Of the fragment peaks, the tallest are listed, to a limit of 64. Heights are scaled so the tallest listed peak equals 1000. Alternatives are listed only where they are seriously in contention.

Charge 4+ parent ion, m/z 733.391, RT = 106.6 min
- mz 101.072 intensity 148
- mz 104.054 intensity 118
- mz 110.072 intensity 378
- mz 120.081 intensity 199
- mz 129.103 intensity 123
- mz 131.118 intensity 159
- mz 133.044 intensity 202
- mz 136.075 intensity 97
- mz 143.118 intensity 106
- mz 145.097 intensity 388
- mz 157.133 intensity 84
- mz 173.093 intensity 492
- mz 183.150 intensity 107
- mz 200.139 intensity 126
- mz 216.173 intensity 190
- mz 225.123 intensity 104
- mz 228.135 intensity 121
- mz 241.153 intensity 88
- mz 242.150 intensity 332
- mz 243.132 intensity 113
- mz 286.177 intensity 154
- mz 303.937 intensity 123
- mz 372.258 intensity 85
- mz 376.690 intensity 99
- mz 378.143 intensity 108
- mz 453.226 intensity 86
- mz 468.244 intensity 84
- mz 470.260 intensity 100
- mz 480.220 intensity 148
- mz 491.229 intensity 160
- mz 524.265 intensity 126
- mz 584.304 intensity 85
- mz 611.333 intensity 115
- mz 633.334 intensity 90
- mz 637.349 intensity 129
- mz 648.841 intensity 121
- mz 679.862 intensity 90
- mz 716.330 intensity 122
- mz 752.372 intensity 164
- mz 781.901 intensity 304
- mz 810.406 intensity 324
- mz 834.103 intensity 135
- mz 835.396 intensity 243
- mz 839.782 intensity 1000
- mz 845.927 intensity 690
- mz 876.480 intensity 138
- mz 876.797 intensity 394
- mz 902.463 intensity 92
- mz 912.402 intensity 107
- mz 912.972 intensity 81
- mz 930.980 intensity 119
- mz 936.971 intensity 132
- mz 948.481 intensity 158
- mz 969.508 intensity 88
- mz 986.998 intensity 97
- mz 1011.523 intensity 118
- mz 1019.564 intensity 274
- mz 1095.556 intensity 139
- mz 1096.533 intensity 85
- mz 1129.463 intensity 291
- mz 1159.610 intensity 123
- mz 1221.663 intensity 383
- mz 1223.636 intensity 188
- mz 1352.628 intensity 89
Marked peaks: y8 (1011.523), y10 +PI (1221.663), y10^2 (611.333), y11^2 +H (679.862), y17^2 (1019.564), y22^3 (839.782), b2 +TA (173.093), b3 +I (286.177), y5-H2O (637.349), a2 (145.097), internal-DIQL (470.260), internal-PGTSH (480.220), imm Q (101.072), imm H (110.072), imm F (120.081)
First choice: TAIQPGTSHPDIQLLHPINLEFFVSR
Certainty: probable
Modified residues: none
Elemental formula: C134H208N36O38
Bonds covered: 7 of 25
Source protein: Intermembrane lipid transfer protein VPS13C (Vps13c, Q8BX70)
Species: Mus musculus
Neutral mass: 2929.535 Da
Further peaks fit a co-eluting peptide: AIHMALDC(cam)C(cam)GIAGPLEQFISDTC(cam)PKK [z=4] - y3 (372.258), b4 (453.226), b5 (524.265), b7 (752.372), y7 (835.396), b8 (912.402), y8 (948.481), y9 (1095.556), b10 (1129.463)

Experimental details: The sample was prepared from Mus musculus. Protease for the digest: trypsin. The instrument in this experiment was Q Exactive HF-X; ions were fragmented by HCD.